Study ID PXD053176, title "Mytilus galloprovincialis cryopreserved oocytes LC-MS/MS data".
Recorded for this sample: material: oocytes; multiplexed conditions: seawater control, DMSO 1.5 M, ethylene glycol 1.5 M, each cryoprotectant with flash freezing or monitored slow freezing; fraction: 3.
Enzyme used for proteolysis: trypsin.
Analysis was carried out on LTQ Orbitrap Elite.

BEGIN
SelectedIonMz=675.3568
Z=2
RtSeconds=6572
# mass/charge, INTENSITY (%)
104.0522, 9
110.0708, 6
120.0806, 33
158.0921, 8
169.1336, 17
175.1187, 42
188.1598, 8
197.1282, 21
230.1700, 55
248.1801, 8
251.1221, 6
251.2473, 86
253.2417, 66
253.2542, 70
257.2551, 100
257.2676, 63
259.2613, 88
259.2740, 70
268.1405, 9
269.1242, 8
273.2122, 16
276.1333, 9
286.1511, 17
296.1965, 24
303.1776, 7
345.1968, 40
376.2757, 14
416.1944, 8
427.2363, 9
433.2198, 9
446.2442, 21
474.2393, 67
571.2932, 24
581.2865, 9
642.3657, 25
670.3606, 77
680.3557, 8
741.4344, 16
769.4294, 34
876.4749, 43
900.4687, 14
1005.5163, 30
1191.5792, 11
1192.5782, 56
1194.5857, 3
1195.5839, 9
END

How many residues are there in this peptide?
9 residues in total.

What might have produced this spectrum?
(tmt)-DEPVVMFQR (99%)

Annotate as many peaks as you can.
imm. M 104.0522
imm. F 120.0806
y1-NH3 158.0921
y1 175.1187
cleaved tag 230.1700
y2-NH3 286.1511
int. PVV 296.1965
y2 303.1776
b1 345.1968
int. PVVM 427.2363
y3-NH3 433.2198
a2 446.2442
b2 474.2393
b3 571.2932
y4 581.2865
a4 642.3657
b4 670.3606
y5 680.3557
a5 741.4344
b5 769.4294
y7 876.4749
b6 900.4687
y8 1005.5163

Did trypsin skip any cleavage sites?
No site was missed.

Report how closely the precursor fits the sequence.
Taking 675.3579 as the calculated m/z, the error equals -1.6 ppm.